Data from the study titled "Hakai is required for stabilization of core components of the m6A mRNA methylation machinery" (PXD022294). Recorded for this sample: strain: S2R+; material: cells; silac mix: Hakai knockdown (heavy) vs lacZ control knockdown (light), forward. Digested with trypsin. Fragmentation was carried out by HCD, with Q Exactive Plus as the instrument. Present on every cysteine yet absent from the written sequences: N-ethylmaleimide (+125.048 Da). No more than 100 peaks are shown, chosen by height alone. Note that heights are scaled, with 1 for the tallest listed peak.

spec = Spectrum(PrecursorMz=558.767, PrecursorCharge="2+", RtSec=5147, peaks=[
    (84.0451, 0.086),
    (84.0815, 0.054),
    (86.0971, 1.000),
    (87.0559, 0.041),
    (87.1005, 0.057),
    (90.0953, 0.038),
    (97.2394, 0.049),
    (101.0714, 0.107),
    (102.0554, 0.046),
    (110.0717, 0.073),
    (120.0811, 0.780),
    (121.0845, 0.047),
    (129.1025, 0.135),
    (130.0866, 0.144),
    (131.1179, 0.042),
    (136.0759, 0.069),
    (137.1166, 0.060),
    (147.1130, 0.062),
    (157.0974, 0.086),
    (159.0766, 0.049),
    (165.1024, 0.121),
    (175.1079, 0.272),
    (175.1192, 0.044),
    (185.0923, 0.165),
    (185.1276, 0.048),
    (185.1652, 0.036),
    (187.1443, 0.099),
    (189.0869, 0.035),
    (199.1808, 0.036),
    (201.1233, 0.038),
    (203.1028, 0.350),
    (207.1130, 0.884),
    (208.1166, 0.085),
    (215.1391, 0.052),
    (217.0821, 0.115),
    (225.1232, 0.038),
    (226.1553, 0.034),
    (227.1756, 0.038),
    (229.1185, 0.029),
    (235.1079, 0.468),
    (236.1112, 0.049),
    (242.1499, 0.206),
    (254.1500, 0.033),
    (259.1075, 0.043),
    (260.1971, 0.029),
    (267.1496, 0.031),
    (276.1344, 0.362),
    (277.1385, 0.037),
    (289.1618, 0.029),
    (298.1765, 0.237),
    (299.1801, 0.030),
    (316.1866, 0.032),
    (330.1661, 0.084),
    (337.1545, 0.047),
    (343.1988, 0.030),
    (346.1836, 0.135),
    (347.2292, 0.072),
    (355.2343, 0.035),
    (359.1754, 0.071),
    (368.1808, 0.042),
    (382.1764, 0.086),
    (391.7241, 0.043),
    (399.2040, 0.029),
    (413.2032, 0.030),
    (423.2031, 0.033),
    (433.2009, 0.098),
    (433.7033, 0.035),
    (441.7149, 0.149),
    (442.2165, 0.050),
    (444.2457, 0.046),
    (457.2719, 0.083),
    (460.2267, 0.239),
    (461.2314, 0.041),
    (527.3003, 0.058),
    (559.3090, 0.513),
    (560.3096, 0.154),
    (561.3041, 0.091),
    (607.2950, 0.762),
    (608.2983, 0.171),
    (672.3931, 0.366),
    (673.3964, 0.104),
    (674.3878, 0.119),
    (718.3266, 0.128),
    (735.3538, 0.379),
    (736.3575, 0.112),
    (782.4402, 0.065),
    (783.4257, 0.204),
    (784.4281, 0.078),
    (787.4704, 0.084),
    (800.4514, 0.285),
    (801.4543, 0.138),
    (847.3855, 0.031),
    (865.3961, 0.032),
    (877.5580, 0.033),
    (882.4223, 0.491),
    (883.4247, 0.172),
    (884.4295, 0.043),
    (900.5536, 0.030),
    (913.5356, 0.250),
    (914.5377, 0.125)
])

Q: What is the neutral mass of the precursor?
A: Computed: 1115.519 Da. Method: (m/z − 1.00728) × 2.

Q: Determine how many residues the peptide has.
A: The peptide is 10 residues long.

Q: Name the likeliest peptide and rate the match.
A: SFFQFNGGGR
Match probability: 0.99
Next best: none close

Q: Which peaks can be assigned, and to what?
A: 175.12 is y1; 289.16 is y3; 346.18 is y4; 460.23 is y5; 607.30 is y6; 735.35 is y7; 368.18 is y7^2; 882.42 is y8; 441.71 is y8^2; 235.11 is b2; 382.18 is b3; 718.33 is y7-NH3; 865.40 is y8-NH3; 433.20 is y8-NH3^2; 207.11 is a2; 276.13 is internal-FQ; 423.20 is internal-FFQ; 84.05 is imm(Q-NH3); 87.06 is imm(N); 101.07 is imm(Q); 120.08 is imm(F); 121.08 is imm(F)+i; 208.12 is a2+i; 236.11 is b2+i; 277.14 is internal-FQ+i; 433.70 is y8-NH3^2+i; 442.22 is y8^2+i; 461.23 is y5+i; 608.30 is y6+i; 736.36 is y7+i; 883.42 is y8+i; 884.43 is y8+2i
Another precursor seems to contribute: TTIQLPDSLK (2+), giving 147.11 is y1; 203.10 is b2; 260.20 is y2; 316.19 is b3; 347.23 is y3; 444.25 is b4; 559.31 is y5; 672.39 is y6; 800.45 is y7; 913.54 is y8